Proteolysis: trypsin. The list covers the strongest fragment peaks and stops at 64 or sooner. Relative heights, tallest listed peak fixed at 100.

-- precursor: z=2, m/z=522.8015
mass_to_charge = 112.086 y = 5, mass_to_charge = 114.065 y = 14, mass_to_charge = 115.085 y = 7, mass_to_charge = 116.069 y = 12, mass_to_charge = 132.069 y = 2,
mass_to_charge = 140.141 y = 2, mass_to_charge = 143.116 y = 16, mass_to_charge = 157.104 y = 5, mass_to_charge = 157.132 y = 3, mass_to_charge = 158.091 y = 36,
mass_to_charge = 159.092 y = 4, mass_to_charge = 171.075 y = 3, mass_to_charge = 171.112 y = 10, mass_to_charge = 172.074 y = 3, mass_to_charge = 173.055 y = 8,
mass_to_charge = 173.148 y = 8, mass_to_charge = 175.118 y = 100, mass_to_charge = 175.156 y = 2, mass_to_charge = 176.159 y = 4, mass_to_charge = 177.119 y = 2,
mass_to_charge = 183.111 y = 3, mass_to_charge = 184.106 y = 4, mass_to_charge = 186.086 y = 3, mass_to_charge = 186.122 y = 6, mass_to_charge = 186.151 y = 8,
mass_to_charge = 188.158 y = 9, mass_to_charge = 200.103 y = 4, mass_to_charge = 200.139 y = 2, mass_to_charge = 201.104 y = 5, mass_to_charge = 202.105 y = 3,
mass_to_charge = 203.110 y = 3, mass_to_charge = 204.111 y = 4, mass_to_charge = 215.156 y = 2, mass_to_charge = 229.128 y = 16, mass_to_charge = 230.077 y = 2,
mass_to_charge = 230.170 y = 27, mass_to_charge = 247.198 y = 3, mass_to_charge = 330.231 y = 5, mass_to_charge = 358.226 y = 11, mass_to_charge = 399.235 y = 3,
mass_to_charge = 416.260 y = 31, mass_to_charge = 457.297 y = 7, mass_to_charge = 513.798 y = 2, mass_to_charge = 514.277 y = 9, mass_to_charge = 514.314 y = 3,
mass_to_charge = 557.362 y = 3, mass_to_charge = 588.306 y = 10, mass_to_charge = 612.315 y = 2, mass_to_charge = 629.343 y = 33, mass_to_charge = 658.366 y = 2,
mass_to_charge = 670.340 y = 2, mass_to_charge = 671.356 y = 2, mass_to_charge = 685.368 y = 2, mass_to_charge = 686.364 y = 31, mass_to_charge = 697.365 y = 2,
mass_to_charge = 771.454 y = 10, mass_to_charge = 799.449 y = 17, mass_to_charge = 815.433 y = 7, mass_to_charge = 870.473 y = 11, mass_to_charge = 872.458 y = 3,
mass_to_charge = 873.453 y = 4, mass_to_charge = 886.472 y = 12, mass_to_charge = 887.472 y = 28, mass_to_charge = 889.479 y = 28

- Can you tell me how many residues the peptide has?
  It contains 8 residues.

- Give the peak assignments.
  y1 +R	175.118
y4 +GIA	416.260
y6 +GD	588.306
b1 +[+229.1629]-Q	358.226
b2 +V	457.297
b3 +G	514.314
b4 +D	629.343
b5 +G	686.364
b6 +I	799.449
b7 +A	870.473
y1-NH3	158.091
y2-NH3	229.128
y4-NH3	399.235
y7-NH3	670.340
b4-NH3	612.315
a1	330.231
a5	658.366
a6	771.454
prec-H2O 2+	513.798
GI-CO internal	143.116
GI internal	171.112
GD internal	173.055
GDG internal	230.077
R-NH3 immonium	112.086
intact tag	230.170
y1-NH3 iso1	159.092

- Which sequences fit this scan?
  [+229.1629]-QVGDGIAR [confident, 99%]

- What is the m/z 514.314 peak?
  Assignment for m/z 514.314: b3, i.e. the first 3 residues (QVG), charge 1+.